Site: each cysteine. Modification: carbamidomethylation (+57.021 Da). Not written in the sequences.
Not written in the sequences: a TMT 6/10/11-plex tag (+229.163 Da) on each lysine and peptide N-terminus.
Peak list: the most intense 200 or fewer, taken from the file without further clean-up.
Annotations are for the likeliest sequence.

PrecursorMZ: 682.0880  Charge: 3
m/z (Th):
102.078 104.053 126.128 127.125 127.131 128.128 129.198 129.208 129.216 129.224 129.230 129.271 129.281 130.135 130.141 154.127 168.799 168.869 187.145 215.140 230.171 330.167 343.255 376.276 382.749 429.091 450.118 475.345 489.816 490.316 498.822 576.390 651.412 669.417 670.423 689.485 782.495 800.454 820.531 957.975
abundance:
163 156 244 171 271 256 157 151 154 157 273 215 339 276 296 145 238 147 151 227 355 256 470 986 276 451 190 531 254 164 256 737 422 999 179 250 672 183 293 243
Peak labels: M immonium (104.05) | reporter ion (126.13) | reporter ion (127.13) | reporter ion (127.13) | reporter ion (128.13) | reporter ion (130.14) | reporter ion (130.14) | internal TI-CO (187.15) | internal TI (215.14) | whole tag (230.17) | internal TLD (330.17) | b1 (343.26) | y1 (376.28) | y2 (475.35) | y3 (576.39) | b5-H2O (651.41) | b5 (669.42) | b5 iso1 (670.42) | y4 (689.49) | b6 (782.50) | y5 (820.53)
What it could be: {"IPAGTILTLDMLTVK": "very strong, 99%"}
Mods: only the fixed ones; Formula: C88[13C]8H168N18[15N]2O25S; Mass error: +0.1 ppm; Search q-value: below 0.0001; Precursor neutral mass: 2043.242 Da; Order not shown by the fragments: P2-T5, L7-D10

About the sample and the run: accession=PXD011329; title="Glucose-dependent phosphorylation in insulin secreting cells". The sample is from Rattus norvegicus. The study asks how glucose stimulation changes protein phosphorylation and kinase activity over time in insulin-secreting rat beta-cells. INS-1E cells were exposed to high glucose (16.7 mM) or kept at low glucose (2.5 mM) for 5, 30 and 60 min. Samples were TMT10plex-multiplexed, so each run holds several conditions, and both phospho-enriched and non-enriched fractions were analysed. RIPA lysis, TCEP reduction, iodoacetamide alkylation, methanol/chloroform precipitation, trypsin/LysC digestion, TMT10plex labelling and pooling, TiO2 phosphopeptide enrichment; nano RP-LC MS/MS on an LTQ Orbitrap Elite with C18 PepMap columns. Recorded for this sample: strain: INS-1E; material: cell lysate; medium: Krebs-Ringer bicarbonate HEPES buffer; multiplexed conditions: high glucose 16.7 mM and low glucose 2.5 mM at 5, 30 and 60 min. Proteins were digested with trypsin. What were the spectra measured on? LTQ Orbitrap Elite.